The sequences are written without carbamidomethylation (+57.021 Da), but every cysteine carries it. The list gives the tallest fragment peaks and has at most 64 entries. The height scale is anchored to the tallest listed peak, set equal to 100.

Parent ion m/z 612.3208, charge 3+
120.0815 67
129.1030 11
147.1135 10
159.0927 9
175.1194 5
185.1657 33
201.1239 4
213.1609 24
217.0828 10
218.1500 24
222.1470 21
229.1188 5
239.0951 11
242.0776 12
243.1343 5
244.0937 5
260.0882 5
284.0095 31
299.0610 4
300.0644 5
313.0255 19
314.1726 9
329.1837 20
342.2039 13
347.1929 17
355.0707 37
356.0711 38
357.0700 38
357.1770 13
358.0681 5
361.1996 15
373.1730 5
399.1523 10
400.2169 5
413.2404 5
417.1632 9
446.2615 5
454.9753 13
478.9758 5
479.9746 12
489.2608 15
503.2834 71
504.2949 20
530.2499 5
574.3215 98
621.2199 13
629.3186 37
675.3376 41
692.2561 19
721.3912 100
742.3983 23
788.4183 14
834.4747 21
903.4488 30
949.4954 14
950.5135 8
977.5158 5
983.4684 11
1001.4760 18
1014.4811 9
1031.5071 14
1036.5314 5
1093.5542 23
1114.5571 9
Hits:
1) VLEASEIGSDLFAGVEAK (prob. 0.99)
PTMs: none; Formula: C81H131N19O29; Mass error: +2.5 ppm; Explained intensity: 62%; Source protein: Beta-tectorin (TECTB, Q96PL2); Residues the ladder does not order: V1-L2, S5-E6
Fragment matches: 147.1135 = y1; 218.1500 = y2; 347.1929 = y3; 446.2615 = y4; 503.2834 = y5; 574.3215 = y6; 721.3912 = y7; 361.1996 = y7++; 834.4747 = y8; 949.4954 = y9; 1036.5314 = y10; 1093.5542 = y11; 213.1609 = b2; 342.2039 = b3; 413.2404 = b4; 629.3186 = b6; 742.3983 = b7; 1001.4760 = b10; 1114.5571 = b11; 129.1030 = y1-H2O; 201.1239 = y2-NH3; 329.1837 = y3-H2O; 983.4684 = b10-H2O; 185.1657 = a2; 217.0828 = internal SE; 229.1188 = internal DL; 242.0776 = internal GSD-H2O; 243.1343 = internal LE; 260.0882 = internal GSD; 314.1726 = internal LEA; 357.1770 = internal AGVE; 373.1730 = internal IGSD; 417.1632 = internal EASE; 120.0815 = Imm-F

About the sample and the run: Organism of origin: Homo sapiens. Note that fragmentation was by HCD.